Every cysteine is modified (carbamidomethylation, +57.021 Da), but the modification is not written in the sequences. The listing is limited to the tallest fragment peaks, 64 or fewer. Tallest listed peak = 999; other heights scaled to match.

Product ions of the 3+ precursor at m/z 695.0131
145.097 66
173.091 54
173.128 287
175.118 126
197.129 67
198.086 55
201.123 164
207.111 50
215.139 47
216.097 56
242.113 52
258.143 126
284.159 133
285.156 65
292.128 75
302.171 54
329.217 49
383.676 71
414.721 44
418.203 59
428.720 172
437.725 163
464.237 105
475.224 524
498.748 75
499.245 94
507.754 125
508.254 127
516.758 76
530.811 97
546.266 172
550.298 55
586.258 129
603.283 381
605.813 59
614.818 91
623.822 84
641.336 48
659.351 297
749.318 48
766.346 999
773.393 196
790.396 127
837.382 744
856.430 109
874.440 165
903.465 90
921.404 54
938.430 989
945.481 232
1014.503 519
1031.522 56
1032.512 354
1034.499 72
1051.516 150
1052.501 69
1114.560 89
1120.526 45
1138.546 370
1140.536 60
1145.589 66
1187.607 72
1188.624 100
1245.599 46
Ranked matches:
  KGCSIINTASITAYQGNER	near certain
PTMs: only the fixed ones | Explained intensity: 85% | Cleavages seen: 13 of 18 | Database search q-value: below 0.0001 | Taxon: Bacillus atrophaeus | Neutral mass: 2082.017 Da
Fragment ions: 145.10 -> int TA-CO; 173.09 -> int TA; 173.13 -> int SI-CO; 175.12 -> y1; 197.13 -> int IT-H2O; 198.09 -> int NT-H2O; 201.12 -> int SI; 215.14 -> int IT; 216.10 -> int NT; 284.16 -> int SIT-H2O; 292.13 -> int YQ; 302.17 -> int SIT; 383.68 -> y6²⁺; 418.20 -> y3; 428.72 -> b8-H2O²⁺; 437.73 -> b8²⁺; 464.24 -> b9-H2O²⁺; 475.22 -> y4; 507.75 -> b10-H2O²⁺; 508.25 -> b10-H2O²⁺ iso1; 516.76 -> b10²⁺; 546.27 -> b5; 586.26 -> y5-NH3; 603.28 -> y5; 614.82 -> b12-H2O²⁺; 623.82 -> b12²⁺; 641.34 -> b6-H2O; 659.35 -> b6; 749.32 -> y6-NH3; 766.35 -> y6; 773.39 -> b7; 837.38 -> y7; 856.43 -> b8-H2O; 874.44 -> b8; 921.40 -> y8-NH3; 938.43 -> y8; 945.48 -> b9; 1014.50 -> b10-H2O; 1032.51 -> b10; 1051.52 -> y9; 1120.53 -> y10-H2O; 1138.55 -> y10; 1145.59 -> b11

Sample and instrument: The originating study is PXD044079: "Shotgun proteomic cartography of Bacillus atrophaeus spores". Organism of origin: Bacillus atrophaeus ATCC 9372. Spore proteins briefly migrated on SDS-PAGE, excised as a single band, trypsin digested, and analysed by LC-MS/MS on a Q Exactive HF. Recorded for this sample: strain: ATCC 9372; material: spores; extract: SDS-PAGE single band, trypsin digest. Cleaved with trypsin. The peptides were measured on Q Exactive HF.